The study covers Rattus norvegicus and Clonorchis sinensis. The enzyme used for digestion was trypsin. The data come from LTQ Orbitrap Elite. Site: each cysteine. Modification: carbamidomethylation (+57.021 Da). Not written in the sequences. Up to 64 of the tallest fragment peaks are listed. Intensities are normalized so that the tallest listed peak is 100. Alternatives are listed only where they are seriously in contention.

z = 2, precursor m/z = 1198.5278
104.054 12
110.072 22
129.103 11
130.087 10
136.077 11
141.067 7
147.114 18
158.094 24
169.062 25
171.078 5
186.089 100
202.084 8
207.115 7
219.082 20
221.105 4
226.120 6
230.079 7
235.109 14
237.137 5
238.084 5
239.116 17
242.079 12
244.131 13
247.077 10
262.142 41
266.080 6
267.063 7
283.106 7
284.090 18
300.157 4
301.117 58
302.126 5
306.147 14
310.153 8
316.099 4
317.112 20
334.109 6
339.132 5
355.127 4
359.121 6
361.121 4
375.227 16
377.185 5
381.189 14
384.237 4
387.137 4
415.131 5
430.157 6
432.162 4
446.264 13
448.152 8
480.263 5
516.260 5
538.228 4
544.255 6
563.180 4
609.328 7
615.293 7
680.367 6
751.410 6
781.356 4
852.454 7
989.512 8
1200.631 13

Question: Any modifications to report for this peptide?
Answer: The answer is no.

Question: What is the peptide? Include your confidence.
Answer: NADMSNDMQDDAVHTAAYALDK
ID confidence: 99%

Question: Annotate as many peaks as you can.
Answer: M immonium = 104.05, H immonium = 110.07, y1-H2O = 129.10, y1-NH3 = 130.09, Y immonium = 136.08, y1 = 147.11, a2 = 158.09, b2-NH3 = 169.06, b2 = 186.09, internal-SN = 202.08, internal-AY-CO = 207.12, internal-MS = 219.08, internal-HT-H2O = 221.11, internal-ND = 230.08, internal-AY = 235.11, internal-VH = 237.14, internal-HT = 239.12, y2-H2O = 244.13, internal-DM = 247.08, y2 = 262.14, b3-H2O = 283.11, b3-NH3 = 284.09, internal-ALD = 300.16, b3 = 301.12, internal-AAY = 306.15, internal-HTA = 310.15, internal-DMS-H2O = 316.10, internal-SND = 317.11, internal-DMS = 334.11, internal-QDD = 359.12, internal-NDM = 361.12, y3 = 375.23, internal-AAYA = 377.19, internal-HTAA = 381.19, b4-NH3 = 415.13, b4 = 432.16, y4 = 446.26, internal-DMSN = 448.15, y5 = 609.33, y6 = 680.37, y7 = 751.41, y8 = 852.45, y9 = 989.51

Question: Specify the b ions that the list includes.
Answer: b2, b3 and b4.